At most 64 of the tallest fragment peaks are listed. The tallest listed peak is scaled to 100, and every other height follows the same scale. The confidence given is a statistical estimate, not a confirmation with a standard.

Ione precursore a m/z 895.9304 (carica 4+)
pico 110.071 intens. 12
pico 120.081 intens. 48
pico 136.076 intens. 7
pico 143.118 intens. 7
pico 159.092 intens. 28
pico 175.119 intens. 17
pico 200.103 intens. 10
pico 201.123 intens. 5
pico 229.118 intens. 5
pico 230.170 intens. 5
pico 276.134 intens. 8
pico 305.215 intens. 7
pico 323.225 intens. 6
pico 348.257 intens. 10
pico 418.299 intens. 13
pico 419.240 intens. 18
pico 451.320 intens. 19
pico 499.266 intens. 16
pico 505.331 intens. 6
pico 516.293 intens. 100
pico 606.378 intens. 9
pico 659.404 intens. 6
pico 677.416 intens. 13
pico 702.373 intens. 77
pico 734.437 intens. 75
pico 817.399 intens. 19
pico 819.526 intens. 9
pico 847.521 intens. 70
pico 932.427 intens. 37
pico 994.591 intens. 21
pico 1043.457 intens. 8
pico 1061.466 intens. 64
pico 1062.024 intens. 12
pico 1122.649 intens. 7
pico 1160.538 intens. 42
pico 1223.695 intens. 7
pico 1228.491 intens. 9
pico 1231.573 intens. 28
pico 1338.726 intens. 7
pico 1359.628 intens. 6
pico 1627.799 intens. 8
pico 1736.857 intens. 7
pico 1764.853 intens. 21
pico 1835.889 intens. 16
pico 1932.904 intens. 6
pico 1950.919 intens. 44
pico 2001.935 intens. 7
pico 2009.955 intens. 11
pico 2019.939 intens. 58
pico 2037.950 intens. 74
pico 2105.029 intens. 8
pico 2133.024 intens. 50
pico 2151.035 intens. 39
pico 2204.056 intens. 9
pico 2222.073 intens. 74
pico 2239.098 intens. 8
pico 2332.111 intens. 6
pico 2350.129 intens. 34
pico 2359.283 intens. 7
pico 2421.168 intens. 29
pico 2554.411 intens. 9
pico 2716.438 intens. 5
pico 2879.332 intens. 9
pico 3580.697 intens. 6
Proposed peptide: [TMTpro]-LSTAGLFQTDC[Carbamidomethyl]EHADSLAQAVEDDWPPFR
Confidence in the match: near certain, 99%
Close rivals: none in contention
Elemental formula: C151[13C]7H235N39[15N]2O52S
Calculated monoisotopic mass: 3579.6901 Da
Matched intensity: 92%
Backbone bonds with an ion: 26 of 28
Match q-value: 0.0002
From protein: Lethal(2) giant larvae protein homolog 1 (Llgl1, Q8K4K5)
Residues: 472-500
Protein's organism: Rattus norvegicus
Fragment matches:
pico 110.071 intens. 12 imm(H)
pico 120.081 intens. 48 imm(F)
pico 136.076 intens. 7 unknown
pico 143.118 intens. 7 unknown
pico 159.092 intens. 28 imm(W)
pico 175.119 intens. 17 y1
pico 200.103 intens. 10 AQ internal
pico 201.123 intens. 5 SL internal
pico 229.118 intens. 5 VE internal
pico 230.170 intens. 5 unknown
pico 276.134 intens. 8 FQ internal
pico 305.215 intens. 7 whole tag
pico 323.225 intens. 6 unknown
pico 348.257 intens. 10 unknown
pico 418.299 intens. 13 b1
pico 419.240 intens. 18 y3
pico 451.320 intens. 19 unknown
pico 499.266 intens. 16 y4-NH3
pico 505.331 intens. 6 b2
pico 516.293 intens. 100 y4
pico 606.378 intens. 9 b3
pico 659.404 intens. 6 b4-H2O
pico 677.416 intens. 13 b4
pico 702.373 intens. 77 y5
pico 734.437 intens. 75 b5
pico 817.399 intens. 19 y6
pico 819.526 intens. 9 a6
pico 847.521 intens. 70 b6
pico 932.427 intens. 37 y7
pico 994.591 intens. 21 b7
pico 1043.457 intens. 8 y8-H2O
pico 1061.466 intens. 64 y8
pico 1062.024 intens. 12 unknown
pico 1122.649 intens. 7 b8
pico 1160.538 intens. 42 y9
pico 1223.695 intens. 7 b9
pico 1228.491 intens. 9 unknown
pico 1231.573 intens. 28 y10
pico 1338.726 intens. 7 b10
pico 1359.628 intens. 6 y11
pico 1627.799 intens. 8 b12
pico 1736.857 intens. 7 a13
pico 1764.853 intens. 21 b13
pico 1835.889 intens. 16 b14
pico 1932.904 intens. 6 b15-H2O
pico 1950.919 intens. 44 b15
pico 2001.935 intens. 7 unknown
pico 2009.955 intens. 11 a16
pico 2019.939 intens. 58 b16-H2O
pico 2037.950 intens. 74 b16
pico 2105.029 intens. 8 unknown
pico 2133.024 intens. 50 b17-H2O
pico 2151.035 intens. 39 b17
pico 2204.056 intens. 9 b18-H2O
pico 2222.073 intens. 74 b18
pico 2239.098 intens. 8 unknown
pico 2332.111 intens. 6 b19-H2O
pico 2350.129 intens. 34 b19
pico 2359.283 intens. 7 unknown
pico 2421.168 intens. 29 b20
pico 2554.411 intens. 9 unknown
pico 2716.438 intens. 5 unknown
pico 2879.332 intens. 9 b24
pico 3580.697 intens. 6 precursor

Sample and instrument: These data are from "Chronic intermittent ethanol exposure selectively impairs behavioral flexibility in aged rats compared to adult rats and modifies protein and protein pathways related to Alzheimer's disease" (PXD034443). Sampled organism(s): Rattus norvegicus. Experimental condition: material: hippocampus; time: aged (70 weeks old at start); tmt mix: ethanol gavage and water gavage rats; fraction: 22. The proteins were cleaved with trypsin. MS instrument: Q Exactive HF.